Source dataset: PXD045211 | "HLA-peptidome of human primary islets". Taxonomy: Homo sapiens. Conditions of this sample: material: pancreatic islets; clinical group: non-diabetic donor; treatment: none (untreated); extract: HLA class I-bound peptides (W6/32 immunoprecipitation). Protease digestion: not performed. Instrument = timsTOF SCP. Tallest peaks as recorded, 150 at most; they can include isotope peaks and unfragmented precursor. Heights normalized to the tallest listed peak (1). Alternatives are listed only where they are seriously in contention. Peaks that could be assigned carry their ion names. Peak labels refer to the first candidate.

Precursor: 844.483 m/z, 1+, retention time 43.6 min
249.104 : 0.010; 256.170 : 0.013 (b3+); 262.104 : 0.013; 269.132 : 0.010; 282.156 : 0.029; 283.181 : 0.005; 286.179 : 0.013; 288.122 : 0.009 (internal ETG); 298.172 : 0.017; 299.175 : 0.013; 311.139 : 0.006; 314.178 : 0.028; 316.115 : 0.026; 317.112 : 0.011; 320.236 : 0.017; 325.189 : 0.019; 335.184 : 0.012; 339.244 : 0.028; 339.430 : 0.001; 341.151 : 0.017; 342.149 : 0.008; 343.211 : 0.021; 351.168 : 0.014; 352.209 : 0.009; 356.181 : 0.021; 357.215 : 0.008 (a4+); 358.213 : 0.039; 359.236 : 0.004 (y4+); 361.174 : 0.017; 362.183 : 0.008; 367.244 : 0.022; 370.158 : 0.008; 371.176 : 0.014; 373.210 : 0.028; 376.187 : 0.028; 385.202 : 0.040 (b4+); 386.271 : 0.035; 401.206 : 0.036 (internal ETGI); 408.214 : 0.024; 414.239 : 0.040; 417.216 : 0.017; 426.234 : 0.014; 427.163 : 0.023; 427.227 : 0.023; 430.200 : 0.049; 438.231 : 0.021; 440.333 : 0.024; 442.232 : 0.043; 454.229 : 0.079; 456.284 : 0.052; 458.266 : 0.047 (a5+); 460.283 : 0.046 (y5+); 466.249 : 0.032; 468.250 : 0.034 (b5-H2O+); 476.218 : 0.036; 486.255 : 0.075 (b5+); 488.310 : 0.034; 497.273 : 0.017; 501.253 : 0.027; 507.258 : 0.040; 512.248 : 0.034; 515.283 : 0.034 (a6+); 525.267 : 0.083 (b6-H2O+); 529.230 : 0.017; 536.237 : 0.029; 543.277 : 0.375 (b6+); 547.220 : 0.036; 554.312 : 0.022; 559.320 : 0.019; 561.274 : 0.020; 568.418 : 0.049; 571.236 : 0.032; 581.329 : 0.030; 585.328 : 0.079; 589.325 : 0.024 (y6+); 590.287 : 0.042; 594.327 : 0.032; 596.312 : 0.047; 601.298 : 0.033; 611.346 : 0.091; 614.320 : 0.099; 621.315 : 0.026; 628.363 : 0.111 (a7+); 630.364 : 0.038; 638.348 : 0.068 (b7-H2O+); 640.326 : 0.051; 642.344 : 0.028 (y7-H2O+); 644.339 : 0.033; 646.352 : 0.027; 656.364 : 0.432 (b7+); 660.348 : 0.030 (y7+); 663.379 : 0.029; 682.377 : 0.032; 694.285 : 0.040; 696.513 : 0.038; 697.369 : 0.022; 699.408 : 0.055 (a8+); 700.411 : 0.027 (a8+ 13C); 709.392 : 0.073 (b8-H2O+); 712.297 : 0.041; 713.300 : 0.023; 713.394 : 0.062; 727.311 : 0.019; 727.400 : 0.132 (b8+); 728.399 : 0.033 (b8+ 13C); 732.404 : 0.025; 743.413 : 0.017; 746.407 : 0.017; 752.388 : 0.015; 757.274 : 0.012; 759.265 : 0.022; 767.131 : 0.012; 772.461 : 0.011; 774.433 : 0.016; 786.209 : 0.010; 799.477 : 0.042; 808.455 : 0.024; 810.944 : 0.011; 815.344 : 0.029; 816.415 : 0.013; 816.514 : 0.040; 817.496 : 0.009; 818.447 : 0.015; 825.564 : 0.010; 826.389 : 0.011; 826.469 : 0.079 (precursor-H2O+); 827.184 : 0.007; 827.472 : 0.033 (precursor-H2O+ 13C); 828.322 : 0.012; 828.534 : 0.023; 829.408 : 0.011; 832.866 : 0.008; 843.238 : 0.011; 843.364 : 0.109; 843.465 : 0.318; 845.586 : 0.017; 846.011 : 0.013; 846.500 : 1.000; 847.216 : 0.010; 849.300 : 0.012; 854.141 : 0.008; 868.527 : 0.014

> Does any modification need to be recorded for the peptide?
No, none to report.

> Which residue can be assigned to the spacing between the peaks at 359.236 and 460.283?
A residue mass of 101.048, that of threonine (T), matches the observed gap of 101.047.

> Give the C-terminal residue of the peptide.
Valine, i.e. V.

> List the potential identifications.
ALAETGIAV
How sure: almost certain
Alternatives: nothing close

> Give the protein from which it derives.
Arginine/serine-rich coiled-coil protein 2 (RSRC2, Q7L4I2), residues 306 to 314.

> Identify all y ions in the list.
y4, y5, y6 and y7.